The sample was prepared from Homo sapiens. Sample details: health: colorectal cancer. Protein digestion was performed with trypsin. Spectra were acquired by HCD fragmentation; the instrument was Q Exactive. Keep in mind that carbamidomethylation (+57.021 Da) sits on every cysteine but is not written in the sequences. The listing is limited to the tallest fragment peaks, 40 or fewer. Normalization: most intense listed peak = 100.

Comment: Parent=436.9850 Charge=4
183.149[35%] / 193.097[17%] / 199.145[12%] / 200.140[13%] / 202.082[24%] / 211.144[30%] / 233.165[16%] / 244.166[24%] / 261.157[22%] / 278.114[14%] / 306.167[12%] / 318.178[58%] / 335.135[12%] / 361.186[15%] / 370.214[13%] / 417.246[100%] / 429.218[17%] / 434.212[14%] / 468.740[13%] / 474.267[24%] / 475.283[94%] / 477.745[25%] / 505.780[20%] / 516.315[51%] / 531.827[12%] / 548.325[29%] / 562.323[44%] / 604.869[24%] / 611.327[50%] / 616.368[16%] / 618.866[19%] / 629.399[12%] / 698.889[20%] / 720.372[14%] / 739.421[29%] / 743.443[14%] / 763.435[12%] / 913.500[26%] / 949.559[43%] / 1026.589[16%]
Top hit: SNFGYNIPLKHLADR
Conf.: 99%
Mods: none | Error: +3.0 ppm | Share of listed intensity explained: 33% | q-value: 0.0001 | Protein: Proteasome subunit alpha type-3 (PSMA3, P25788) | Protein's organism: Homo sapiens
Fragment assignments: 202.082 b2; 306.167 y5++; 335.135 int(GYN); 361.186 y3; 370.214 y6++; 474.267 y4; 475.283 y8++; 531.827 y9++; 611.327 y5; 698.889 y12++; 739.421 y6; 949.559 y8